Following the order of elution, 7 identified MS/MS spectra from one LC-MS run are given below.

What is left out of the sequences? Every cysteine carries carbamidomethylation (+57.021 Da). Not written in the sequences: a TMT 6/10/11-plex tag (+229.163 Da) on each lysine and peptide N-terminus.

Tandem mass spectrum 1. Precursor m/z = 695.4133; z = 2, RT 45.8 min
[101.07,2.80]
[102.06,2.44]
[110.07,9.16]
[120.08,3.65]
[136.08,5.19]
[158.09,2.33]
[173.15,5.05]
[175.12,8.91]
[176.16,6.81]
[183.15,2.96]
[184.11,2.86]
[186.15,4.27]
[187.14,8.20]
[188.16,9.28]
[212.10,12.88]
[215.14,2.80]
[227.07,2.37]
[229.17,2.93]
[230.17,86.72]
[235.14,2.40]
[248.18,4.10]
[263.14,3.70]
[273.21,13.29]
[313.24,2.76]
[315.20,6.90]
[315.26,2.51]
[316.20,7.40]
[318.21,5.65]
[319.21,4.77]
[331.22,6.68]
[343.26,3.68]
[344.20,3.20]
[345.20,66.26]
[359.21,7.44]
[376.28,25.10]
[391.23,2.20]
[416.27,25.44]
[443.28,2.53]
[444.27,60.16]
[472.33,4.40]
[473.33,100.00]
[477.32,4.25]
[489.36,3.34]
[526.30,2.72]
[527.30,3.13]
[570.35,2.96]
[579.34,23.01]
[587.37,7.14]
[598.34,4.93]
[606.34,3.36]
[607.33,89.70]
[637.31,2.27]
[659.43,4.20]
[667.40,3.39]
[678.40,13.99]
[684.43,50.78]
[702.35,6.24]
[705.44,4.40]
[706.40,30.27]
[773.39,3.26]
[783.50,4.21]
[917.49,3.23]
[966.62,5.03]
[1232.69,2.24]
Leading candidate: DVYVPNPK
Match confidence: 99%
Competing matches: n/a
Calculated mass: 1388.8069 Da
Bond coverage: 7 of 7
From protein: Large ribosomal subunit protein bL27m (Mrpl27, Q99N92)
Taxon: Mus musculus
Fragment assignments:
immonium Y: 136.08
internal-PN-CO: 184.11
internal-PN: 212.10
whole tag: 230.17
internal-VY-CO: 235.14
internal-VY: 263.14
b1: 345.20
y1: 376.28
a2: 416.27
b2: 444.27
y2: 473.33
y3-NH3: 570.35
a3: 579.34
y3: 587.37
b3: 607.33
y4-NH3: 667.40
a4: 678.40
y4: 684.43
b4: 706.40
y5: 783.50
b6: 917.49

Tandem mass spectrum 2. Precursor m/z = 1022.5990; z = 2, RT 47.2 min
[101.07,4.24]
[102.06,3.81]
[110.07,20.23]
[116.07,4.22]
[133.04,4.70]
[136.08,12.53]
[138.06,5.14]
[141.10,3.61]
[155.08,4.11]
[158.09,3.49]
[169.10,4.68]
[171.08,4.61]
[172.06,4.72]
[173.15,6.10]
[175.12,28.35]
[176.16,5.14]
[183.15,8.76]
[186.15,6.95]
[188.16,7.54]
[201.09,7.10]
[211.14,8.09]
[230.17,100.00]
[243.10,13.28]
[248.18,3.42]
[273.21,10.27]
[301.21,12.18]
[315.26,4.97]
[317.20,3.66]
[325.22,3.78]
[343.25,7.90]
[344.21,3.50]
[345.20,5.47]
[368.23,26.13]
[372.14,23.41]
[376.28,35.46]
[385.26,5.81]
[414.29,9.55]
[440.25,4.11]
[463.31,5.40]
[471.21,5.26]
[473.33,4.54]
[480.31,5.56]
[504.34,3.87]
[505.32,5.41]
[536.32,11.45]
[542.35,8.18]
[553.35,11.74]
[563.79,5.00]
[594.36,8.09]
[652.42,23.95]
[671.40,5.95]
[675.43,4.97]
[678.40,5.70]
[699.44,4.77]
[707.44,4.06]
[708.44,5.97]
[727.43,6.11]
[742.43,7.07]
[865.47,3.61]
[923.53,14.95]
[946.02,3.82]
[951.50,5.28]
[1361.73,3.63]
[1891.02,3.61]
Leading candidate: ALQGQISSQQVAVEK
Match confidence: 99%
Competing matches: n/a
Calculated mass: 2043.1730 Da
Bond coverage: 7 of 14
From protein: Dystonin (Dst, Q91ZU6)
Taxon: Mus musculus
Fragment assignments:
immonium Q: 101.07
immonium E: 102.06
whole tag: 230.17
a1: 273.21
b1: 301.21
y1: 376.28
b2: 414.29
y2: 505.32
b3: 542.35
y4: 675.43
a5: 699.44
b5: 727.43

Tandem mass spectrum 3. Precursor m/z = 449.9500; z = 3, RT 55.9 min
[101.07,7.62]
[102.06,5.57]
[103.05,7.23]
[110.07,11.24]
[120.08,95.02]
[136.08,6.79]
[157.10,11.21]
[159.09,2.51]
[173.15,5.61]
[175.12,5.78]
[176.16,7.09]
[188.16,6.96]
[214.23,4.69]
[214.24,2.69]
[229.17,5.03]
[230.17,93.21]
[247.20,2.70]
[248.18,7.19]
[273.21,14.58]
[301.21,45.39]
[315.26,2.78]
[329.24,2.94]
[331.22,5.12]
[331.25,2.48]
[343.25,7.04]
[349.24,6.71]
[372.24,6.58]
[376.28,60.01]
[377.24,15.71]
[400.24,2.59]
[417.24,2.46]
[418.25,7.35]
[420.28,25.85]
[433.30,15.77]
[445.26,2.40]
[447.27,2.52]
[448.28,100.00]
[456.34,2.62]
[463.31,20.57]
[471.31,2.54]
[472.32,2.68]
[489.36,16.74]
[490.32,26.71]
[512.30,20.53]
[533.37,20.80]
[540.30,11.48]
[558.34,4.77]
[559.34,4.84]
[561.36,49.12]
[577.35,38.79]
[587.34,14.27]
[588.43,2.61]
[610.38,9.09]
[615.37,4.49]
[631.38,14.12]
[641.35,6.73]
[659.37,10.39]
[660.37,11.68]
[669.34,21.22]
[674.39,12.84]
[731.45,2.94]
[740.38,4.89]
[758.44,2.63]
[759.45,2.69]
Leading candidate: AFILPSGGK
Match confidence: 90%
Competing matches: n/a
Calculated mass: 1346.8328 Da
Bond coverage: 7 of 8
From protein: Corrinoid adenosyltransferase MMAB (Mmab, Q9D273)
Taxon: Mus musculus
Fragment assignments:
immonium F: 120.08
whole tag: 230.17
a1: 273.21
b1: 301.21
y1: 376.28
a2: 420.28
y2: 433.30
b2: 448.28
y3: 490.32
a3: 533.37
y4-H2O: 559.34
b3: 561.36
y4: 577.35

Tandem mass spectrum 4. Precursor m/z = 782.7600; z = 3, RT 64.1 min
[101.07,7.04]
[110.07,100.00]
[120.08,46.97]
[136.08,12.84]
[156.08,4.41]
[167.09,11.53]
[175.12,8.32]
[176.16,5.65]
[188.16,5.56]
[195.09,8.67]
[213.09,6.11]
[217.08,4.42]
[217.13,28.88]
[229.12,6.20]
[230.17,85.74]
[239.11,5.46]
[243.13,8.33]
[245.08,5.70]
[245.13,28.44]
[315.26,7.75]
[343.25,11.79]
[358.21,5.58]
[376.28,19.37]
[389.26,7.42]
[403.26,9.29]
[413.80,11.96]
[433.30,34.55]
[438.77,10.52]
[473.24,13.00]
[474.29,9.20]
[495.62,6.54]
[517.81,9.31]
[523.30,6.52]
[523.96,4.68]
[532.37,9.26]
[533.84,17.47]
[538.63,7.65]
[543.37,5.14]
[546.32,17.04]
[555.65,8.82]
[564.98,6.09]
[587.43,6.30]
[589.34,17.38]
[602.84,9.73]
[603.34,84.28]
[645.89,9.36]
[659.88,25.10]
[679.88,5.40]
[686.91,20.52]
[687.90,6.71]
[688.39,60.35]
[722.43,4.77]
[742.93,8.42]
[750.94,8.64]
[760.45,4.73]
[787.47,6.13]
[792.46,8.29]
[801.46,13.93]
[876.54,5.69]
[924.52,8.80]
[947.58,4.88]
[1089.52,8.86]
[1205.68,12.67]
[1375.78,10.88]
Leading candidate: KSMAASGNLGHTPFLDEL
Match confidence: 99%
Competing matches: n/a
Calculated mass: 2345.2455 Da
Bond coverage: 9 of 17
From protein: Cytochrome b-c1 complex subunit 2, mitochondrial (Uqcrc2, Q9DB77)
Taxon: Mus musculus
Fragment assignments:
immonium H: 110.07
immonium F: 120.08
internal-GH-CO: 167.09
internal-GH: 195.09
internal-DE-CO: 217.08
internal-PF-CO: 217.13
internal-LD: 229.12
whole tag: 230.17
internal-HT: 239.11
y2-H2O: 243.13
internal-DE: 245.08
internal-PF: 245.13
internal-PFL: 358.21
b3++: 403.26
b4++: 438.77
internal-PFLD: 473.24
b5++: 474.29
b6++: 517.81
b7++: 546.32
b1: 587.43
b8++: 603.34
b9++: 659.88
b10-NH3++: 679.88
b10++: 688.39
b4: 876.54
b5: 947.58
b8: 1205.68
b10: 1375.78

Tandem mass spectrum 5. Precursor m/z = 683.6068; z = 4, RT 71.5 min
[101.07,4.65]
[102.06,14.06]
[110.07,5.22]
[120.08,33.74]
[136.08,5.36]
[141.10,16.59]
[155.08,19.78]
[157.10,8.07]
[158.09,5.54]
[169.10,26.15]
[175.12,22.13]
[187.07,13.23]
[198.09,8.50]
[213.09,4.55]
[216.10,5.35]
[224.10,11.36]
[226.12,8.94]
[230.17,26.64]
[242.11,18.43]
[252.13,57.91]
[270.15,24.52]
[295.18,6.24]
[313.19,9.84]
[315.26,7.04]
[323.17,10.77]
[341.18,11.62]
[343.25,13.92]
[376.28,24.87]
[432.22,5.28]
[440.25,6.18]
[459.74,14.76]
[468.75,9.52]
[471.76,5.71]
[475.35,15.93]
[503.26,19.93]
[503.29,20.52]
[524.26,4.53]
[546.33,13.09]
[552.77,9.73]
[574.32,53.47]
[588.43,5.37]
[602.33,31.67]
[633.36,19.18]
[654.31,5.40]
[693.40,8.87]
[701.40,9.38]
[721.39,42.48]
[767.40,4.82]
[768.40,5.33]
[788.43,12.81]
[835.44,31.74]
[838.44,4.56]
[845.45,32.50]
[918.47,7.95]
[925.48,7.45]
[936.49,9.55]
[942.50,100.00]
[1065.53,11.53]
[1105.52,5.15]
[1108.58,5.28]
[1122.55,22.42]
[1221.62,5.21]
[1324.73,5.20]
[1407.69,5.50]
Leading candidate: ICAFNTEGVGEPATIPGSVVAQER
Match confidence: 99%
Competing matches: n/a
Calculated mass: 2730.3850 Da
Bond coverage: 18 of 23
From protein: Titin (Ttn, A2ASS6)
Taxon: Mus musculus
Fragment assignments:
immonium Q: 101.07
immonium E: 102.06
immonium F: 120.08
internal-PA-CO: 141.10
internal-PG: 155.08
internal-GV: 157.10
y1-NH3: 158.09
internal-PA: 169.10
y1: 175.12
internal-EG: 187.07
internal-NT-H2O: 198.09
internal-NT: 216.10
internal-PGS-H2O: 224.10
whole tag: 230.17
internal-PGS: 242.11
y4++: 252.13
internal-PAT: 270.15
a1: 315.26
internal-PGSV: 341.18
b1: 343.25
y3: 432.22
internal-PGSVV: 440.25
y9++: 471.76
y4: 503.26
b2: 503.29
a3: 546.33
b3: 574.32
y5: 602.33
a4: 693.40
y6: 701.40
b4: 721.39
y7: 788.43
b5: 835.44
y8: 845.45
b6-H2O: 918.47
y9-NH3: 925.48
b6: 936.49
y9: 942.50
b7: 1065.53
b8-NH3: 1105.52
b8: 1122.55
b9: 1221.62
y13: 1324.73
b11: 1407.69
Probably mixed in: YTCLAENEAGSQTSVGELIVK (4+, m/z 682.62): y1 376.28, y2 475.35, y3 588.43, b3 654.31, b4 767.40, b5 838.44

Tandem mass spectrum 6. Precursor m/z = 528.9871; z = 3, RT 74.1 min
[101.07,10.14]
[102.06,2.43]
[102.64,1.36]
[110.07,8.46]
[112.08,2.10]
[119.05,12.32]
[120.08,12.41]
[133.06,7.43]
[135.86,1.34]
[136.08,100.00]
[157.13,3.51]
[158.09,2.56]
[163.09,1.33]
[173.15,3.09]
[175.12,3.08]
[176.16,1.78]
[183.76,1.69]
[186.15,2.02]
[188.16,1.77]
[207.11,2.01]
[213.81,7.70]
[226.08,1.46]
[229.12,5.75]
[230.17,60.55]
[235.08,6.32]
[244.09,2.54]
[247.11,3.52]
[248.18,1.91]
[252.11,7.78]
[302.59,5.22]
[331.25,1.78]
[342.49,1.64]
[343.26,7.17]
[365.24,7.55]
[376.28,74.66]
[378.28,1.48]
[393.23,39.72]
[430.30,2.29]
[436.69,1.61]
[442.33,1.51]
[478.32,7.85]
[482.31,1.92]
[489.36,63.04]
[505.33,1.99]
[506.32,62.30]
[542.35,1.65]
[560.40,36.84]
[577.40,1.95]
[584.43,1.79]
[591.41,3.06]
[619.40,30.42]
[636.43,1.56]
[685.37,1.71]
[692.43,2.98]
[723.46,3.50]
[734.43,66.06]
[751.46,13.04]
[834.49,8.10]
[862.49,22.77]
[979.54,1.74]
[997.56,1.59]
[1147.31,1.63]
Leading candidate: YLLDQYALK
Match confidence: 99%
Competing matches: n/a
Calculated mass: 1583.9329 Da
Bond coverage: 8 of 8
From protein: Myomesin 2 (Myom2, Q14BI5)
Taxon: Mus musculus
Fragment assignments:
immonium Q: 101.07
immonium Y: 136.08
internal-LD: 229.12
whole tag: 230.17
internal-DQ: 244.09
a1: 365.24
y1: 376.28
b1: 393.23
a2: 478.32
y2: 489.36
b2: 506.32
y3: 560.40
a3: 591.41
b3: 619.40
y4: 723.46
b4: 734.43
y5-NH3: 834.49
b5: 862.49

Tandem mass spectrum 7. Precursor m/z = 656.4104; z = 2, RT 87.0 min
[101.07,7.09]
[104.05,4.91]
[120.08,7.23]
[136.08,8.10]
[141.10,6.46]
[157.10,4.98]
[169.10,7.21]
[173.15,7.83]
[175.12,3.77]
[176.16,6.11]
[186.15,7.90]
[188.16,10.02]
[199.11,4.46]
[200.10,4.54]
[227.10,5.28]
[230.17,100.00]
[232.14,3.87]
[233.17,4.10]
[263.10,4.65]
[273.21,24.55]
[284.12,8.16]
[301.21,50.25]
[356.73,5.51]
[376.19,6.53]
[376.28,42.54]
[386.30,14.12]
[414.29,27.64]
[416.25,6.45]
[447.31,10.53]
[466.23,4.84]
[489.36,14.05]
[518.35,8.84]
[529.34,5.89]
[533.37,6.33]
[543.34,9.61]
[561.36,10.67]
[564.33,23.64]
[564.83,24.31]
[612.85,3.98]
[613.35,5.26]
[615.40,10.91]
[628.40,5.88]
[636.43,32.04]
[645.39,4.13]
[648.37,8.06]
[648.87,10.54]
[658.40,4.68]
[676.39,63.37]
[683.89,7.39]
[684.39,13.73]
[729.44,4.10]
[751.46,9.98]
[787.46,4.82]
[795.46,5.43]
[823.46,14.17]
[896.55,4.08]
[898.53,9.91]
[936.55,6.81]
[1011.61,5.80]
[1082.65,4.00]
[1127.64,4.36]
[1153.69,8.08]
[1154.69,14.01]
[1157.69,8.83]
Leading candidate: ALFDFLK
Match confidence: 99%
Competing matches: n/a
Calculated mass: 1310.8004 Da
Bond coverage: 6 of 6
Fragment assignments:
immonium F: 120.08
whole tag: 230.17
internal-FD: 263.10
a1: 273.21
b1: 301.21
internal-LFD: 376.19
y1: 376.28
a2: 386.30
b2: 414.29
y2: 489.36
a3: 533.37
b3: 561.36
y3: 636.43
b4: 676.39
y4: 751.46
a5: 795.46
b5: 823.46
y5: 898.53
b6: 936.55
y6: 1011.61

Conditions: Derived from Mus musculus. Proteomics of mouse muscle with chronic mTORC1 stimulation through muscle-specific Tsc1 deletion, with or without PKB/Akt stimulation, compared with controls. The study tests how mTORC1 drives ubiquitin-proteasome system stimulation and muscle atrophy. Recorded for this sample: material: skeletal muscle. Digested with trypsin. Acquired on Q Exactive HF.